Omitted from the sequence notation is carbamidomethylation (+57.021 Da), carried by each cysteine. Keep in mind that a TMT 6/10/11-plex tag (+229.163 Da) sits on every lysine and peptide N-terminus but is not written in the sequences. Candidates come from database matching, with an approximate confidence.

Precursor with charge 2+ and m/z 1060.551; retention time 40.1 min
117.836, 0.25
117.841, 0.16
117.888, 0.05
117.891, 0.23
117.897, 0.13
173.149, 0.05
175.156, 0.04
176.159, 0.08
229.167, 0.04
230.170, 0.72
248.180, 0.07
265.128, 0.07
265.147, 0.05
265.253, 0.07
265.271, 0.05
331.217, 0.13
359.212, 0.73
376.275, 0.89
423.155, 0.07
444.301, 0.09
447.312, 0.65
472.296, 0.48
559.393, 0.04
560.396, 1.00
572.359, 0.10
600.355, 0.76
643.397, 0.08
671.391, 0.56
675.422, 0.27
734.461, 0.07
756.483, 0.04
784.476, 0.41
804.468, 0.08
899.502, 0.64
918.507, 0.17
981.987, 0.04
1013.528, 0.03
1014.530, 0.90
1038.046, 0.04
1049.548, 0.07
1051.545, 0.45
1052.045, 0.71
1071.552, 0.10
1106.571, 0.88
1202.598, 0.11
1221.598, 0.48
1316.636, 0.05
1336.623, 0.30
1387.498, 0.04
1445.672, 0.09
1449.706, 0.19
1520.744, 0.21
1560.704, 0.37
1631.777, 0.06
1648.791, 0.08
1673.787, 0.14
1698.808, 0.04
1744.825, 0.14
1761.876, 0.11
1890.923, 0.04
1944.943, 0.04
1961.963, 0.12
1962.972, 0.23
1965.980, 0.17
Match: ELQALDDGMNEDIAK - firm, 99%
Calculated monoisotopic mass: 2119.0873 Da | Cleavages seen: 14 of 14 | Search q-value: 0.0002 | Protein: NADH-quinone oxidoreductase (nuoG, A0ABX6NFY8) | Position in protein: 456-470 | Precursor neutral mass: 2119.087 Da | Order not shown by the fragments: none
Peak assignments: {"230.17": "whole tag", "331.22": "a1", "359.21": "b1", "376.28": "y1", "444.30": "a2", "447.31": "y2", "472.30": "b2", "560.40": "y3", "572.36": "a3", "600.36": "b3", "643.40": "a4", "671.39": "b4", "675.42": "y4", "756.48": "a5", "784.48": "b5", "804.47": "y5", "899.50": "b6", "918.51": "y6", "1014.53": "b7", "1049.55": "y7", "1051.55": "prec-H2O 2+", "1052.05": "prec-NH3 2+", "1071.55": "b8", "1106.57": "y8", "1202.60": "b9", "1221.60": "y9", "1316.64": "b10", "1336.62": "y10", "1445.67": "b11", "1449.71": "y11", "1520.74": "y12", "1560.70": "b12", "1631.78": "y13-NH3", "1648.79": "y13", "1673.79": "b13", "1744.83": "b14", "1761.88": "y14"}

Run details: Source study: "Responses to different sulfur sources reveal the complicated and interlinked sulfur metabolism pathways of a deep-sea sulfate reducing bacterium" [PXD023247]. In terms of species, the sample is from Oceanidesulfovibrio marinus. Experimental condition: run type: fraction series; strain: CS1; material: cells. Digestion protease: trypsin. Setup: Q Exactive Plus, HCD.